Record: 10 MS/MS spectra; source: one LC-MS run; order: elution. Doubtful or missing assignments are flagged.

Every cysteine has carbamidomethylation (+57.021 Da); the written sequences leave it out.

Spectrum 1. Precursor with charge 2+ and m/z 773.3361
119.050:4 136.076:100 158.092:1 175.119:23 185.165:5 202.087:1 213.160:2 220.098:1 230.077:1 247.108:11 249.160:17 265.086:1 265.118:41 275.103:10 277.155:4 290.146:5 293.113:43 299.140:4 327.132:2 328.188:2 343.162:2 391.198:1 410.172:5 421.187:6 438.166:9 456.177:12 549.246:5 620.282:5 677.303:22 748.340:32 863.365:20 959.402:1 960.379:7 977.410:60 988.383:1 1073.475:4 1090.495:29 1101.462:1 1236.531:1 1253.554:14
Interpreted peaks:
- 175.119: y1
- 290.146: y2
- 421.187: y3
- 549.246: y4
- 620.282: y5
- 677.303: y6
- 748.340: y7
- 863.365: y8
- 977.410: y9
- 1090.495: y10
- 1253.554: y11
- 293.113: b2
- 456.177: b3
- 158.092: y1-NH3
- 959.402: y9-H2O
- 960.379: y9-NH3
- 1073.475: y10-NH3
- 1236.531: y11-NH3
- 275.103: b2-H2O
- 438.166: b3-H2O
- 265.118: a2
- 230.077: int(ND)
- 249.160: int(YI-CO)
- 277.155: int(YI)
- 299.140: int(YY-CO)
- 327.132: int(YY)
- 343.162: int(IND)
- 391.198: int(YIN)
- 136.076: Y immonium
Proposed peptide: EYYINDAGAQMDR (firm, 99%)

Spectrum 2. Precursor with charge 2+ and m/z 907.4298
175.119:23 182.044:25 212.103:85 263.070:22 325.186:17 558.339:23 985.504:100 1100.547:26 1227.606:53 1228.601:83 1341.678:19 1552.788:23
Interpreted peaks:
- 175.119: y1
- 558.339: y5
- 985.504: y9
- 1227.606: y12
- 263.070: b2
- 212.103: int(PN)
- 325.186: int(PNL)
Proposed peptide: DM[Oxidation]PNLGANPTNDGNLVR (good, 90%)

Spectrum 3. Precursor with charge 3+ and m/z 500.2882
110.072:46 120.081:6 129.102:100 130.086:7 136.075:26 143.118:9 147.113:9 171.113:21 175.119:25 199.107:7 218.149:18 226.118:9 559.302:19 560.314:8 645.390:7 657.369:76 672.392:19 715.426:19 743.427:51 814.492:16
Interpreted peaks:
- 175.119: y1
- 560.314: y5
- 657.369: y6
- 559.302: b5
- 672.392: b6
- 743.427: b7
- 715.426: a7
Proposed peptide: RIMTGLAVPTNIGR (good, 90%)

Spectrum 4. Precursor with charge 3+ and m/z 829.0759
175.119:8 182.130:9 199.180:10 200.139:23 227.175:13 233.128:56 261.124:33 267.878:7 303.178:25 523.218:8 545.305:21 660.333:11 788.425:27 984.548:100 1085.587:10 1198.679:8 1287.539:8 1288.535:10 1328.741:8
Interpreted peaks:
- 175.119: y1
- 303.178: y3
- 545.305: y5
- 660.333: y6
- 788.425: y7
- 984.548: y9
- 1085.587: y10
- 1198.679: y11
- 200.139: b2
- 1287.539: b11
- 182.130: b2-H2O
- 233.128: int(PY-CO)
- 261.124: int(PY)
- 523.218: int(PYFD)
- 1288.535: b11+i
Proposed peptide: KAPYFDGM[Oxidation]TMELTPVKDIEGAR (tentative, 55%); KAPYFDGMTM[Oxidation]ELTPVKDIEGAR (speculative, 35%)
Same sequence; the site is what is uncertain.

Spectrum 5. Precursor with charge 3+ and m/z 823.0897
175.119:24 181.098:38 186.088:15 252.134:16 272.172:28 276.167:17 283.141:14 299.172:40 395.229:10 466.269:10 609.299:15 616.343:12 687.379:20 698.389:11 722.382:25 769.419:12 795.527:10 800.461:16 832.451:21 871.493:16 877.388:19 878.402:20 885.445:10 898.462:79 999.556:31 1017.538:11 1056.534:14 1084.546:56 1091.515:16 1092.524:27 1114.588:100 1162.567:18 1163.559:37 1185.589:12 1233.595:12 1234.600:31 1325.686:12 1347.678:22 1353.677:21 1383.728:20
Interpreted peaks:
- 175.119: y1
- 276.167: y2
- 832.451: y8
- 1017.538: y10
- 1114.588: y11
- 1383.728: y14
- 885.445: y17^2
- 698.389: b6
- 769.419: b7
- 898.462: b8
- 1084.546: b9
- 1353.677: b12
- 1325.686: a12
- 186.088: int(GQ)
- 283.141: int(PGQ)
Proposed peptide: REELGLAEWPTAPGQGSLAVETR (good, 90%)
Apparently also in the isolation window: HIDTAAIYGNEEGVGAAIASSGIPR, 3+, precursor 823.75. Ions: y2 272.172, b6 609.299, y6 616.343, y7 687.379, b7 722.382, y8 800.461, y11 999.556

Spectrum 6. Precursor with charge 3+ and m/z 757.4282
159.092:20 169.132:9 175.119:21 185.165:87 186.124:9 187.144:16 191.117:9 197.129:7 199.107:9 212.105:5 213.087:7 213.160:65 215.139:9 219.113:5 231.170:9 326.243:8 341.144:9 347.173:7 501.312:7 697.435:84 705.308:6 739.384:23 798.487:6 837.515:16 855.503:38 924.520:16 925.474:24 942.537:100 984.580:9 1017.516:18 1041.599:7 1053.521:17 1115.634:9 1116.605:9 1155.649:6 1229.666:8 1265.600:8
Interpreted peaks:
- 175.119: y1
- 501.312: y5
- 697.435: y7
- 798.487: y8
- 855.503: y9
- 942.537: y10
- 1041.599: y11
- 1155.649: y12
- 213.160: b2
- 326.243: b3
- 837.515: b8
- 984.580: b9
- 1115.634: b10
- 1229.666: b11
- 924.520: y10-H2O
- 185.165: a2
- 169.132: int(PV-CO)
- 197.129: int(PV)
- 199.107: int(TP)
- 212.105: int(PN)
Proposed peptide: LVLAKPNTFMNVSGTPVAALAR (firm, 99%)

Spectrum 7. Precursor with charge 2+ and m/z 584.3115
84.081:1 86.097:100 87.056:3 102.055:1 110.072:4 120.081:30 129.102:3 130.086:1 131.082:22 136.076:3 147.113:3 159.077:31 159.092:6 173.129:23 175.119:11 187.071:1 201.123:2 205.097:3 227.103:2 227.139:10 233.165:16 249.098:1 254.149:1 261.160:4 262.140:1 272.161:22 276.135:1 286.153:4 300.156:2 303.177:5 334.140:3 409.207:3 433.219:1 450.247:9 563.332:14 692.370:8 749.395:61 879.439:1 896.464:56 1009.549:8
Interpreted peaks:
- 175.119: y1
- 303.177: y2
- 450.247: y3
- 563.332: y4
- 692.370: y5
- 749.395: y6
- 896.464: y7
- 1009.549: y8
- 159.077: b2
- 272.161: b3
- 286.153: y2-NH3
- 433.219: y3-NH3
- 879.439: y7-NH3
- 254.149: b3-H2O
- 131.082: a2
- 187.071: int(GE)
- 205.097: int(FG)
- 233.165: int(LF-CO)
- 261.160: int(LF)
- 276.135: int(FQ)
- 300.156: int(GEL)
- 334.140: int(FGE)
- 86.097: L/I immonium
- 102.055: E immonium
- 120.081: F immonium
Proposed peptide: SALFGELFQR (firm, 99%)

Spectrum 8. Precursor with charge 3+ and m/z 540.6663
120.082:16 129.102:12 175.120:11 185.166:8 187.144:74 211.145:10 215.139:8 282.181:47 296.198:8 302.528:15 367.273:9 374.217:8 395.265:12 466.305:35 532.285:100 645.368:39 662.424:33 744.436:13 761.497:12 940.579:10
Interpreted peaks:
- 175.120: y1
- 374.217: y4
- 532.285: y6
- 645.368: y7
- 744.436: y8
- 215.139: b2
- 662.424: b7-H2O
- 187.144: a2
- 211.145: int(LP)
- 282.181: int(PLA)
- 296.198: int(PVV)
- 395.265: int(LPLA)
- 466.305: int(PLAIA)
Proposed peptide: TLPLAIAPVVIGTGAAR (good, 90%)

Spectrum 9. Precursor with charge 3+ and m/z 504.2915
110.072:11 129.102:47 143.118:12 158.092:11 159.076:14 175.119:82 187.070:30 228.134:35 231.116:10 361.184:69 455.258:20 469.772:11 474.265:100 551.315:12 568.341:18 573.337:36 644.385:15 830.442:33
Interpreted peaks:
- 175.119: y1
- 361.184: y3
- 474.265: y4
- 573.337: y5
- 644.385: y6
- 830.442: y8
- 228.134: b2
- 455.258: b4
- 568.341: b5
- 158.092: y1-NH3
- 551.315: b5-NH3
- 159.076: int(GE-CO)
- 187.070: int(GE)
Proposed peptide: LNLNLLGEAVLGER (firm, 99%)

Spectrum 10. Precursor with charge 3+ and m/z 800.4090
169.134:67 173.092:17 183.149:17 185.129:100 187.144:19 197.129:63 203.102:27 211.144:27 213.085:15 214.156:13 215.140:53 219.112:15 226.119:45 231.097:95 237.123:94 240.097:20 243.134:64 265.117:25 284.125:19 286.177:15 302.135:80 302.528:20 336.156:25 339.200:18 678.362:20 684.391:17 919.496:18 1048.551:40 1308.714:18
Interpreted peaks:
- 678.362: y5
- 919.496: y7
- 1048.551: y8
- 1308.714: y10
- 185.129: b2
- 286.177: b3
Proposed peptide: LATEAFTLEDFLEQLQQM[Oxidation]KK (good, 90%)

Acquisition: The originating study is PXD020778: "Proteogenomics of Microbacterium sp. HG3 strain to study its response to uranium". Source species: Microbacterium sp. The sample: strain: HG3. Proteins were proteolysed with trypsin. The mass spectrometer used for acquisition was Q Exactive HF.